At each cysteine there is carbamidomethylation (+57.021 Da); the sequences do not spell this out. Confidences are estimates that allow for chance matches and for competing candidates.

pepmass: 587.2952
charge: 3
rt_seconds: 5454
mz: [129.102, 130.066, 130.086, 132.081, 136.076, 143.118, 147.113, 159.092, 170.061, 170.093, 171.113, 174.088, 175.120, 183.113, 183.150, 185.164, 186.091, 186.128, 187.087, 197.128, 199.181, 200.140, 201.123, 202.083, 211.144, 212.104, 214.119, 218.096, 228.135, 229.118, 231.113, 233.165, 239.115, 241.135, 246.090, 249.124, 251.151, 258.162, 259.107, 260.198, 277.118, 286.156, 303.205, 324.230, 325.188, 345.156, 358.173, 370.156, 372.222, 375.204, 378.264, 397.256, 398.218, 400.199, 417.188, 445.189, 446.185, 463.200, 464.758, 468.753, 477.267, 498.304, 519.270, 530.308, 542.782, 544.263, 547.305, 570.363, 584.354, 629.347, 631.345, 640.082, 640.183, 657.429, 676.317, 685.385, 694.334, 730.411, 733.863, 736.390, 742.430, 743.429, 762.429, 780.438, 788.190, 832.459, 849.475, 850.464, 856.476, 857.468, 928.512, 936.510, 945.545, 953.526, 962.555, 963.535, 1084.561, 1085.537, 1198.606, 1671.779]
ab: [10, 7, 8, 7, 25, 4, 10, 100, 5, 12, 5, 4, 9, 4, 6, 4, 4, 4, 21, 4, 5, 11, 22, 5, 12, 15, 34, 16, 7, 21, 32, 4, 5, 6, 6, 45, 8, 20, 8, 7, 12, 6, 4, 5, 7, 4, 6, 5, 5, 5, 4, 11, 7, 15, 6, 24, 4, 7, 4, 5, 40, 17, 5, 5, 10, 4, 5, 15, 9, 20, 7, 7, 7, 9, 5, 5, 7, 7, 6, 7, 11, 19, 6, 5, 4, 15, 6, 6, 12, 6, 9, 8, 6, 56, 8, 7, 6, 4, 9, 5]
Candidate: EFWVNMPNLMTHLK (prob. 99%)
PTMs: none | Chemical formula: C81H122N20O20S2 | Calculated monoisotopic mass: 1758.8586 Da | Backbone bonds with an ion: 12 of 13 | Precursor neutral mass: 1758.864 Da
Assignments: 147.113 (y1), 260.198 (y2), 397.256 (y3), 498.304 (y4), 629.347 (y5), 742.430 (y6), 856.476 (y7), 953.526 (y8), 477.267 (y8²⁺), 1084.561 (y9), 542.782 (y9²⁺), 1198.606 (y10), 277.118 (b2), 463.200 (b3), 676.317 (b5), 129.102 (y1-H2O), 130.086 (y1-NH3), 936.510 (y8-NH3), 468.753 (y8-NH3²⁺), 733.863 (y12-NH3²⁺), 259.107 (b2-H2O), 445.189 (b3-H2O), 544.263 (b4-H2O), 249.124 (a2), 200.140 (internal-NL-CO), 212.104 (internal-PN), 214.119 (internal-VN), 218.096 (internal-NM-CO), 228.135 (internal-NL), 239.115 (internal-TH), 246.090 (internal-NM), 251.151 (internal-HL), 258.162 (internal-WV-CO), 286.156 (internal-WV), 325.188 (internal-PNL), 370.156 (internal-MTH), 400.199 (internal-WVN), 694.334 (internal-PNLMTH), 159.092 (imm W)
Probable co-eluting peptide: LPLIVEDFVK [z=2] - 211.144 (b2), 324.230 (b3), 736.390 (y6), 849.475 (y7), 962.555 (y8)

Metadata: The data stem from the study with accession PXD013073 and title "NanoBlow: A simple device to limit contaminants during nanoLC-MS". The sample material stems from Mus musculus. Sample conditions: material: brain tryptic digest; dose: 100 ng peptide injected. The proteins had been digested by trypsin. Peptides were fragmented with HCD and the spectra were recorded on Q Exactive.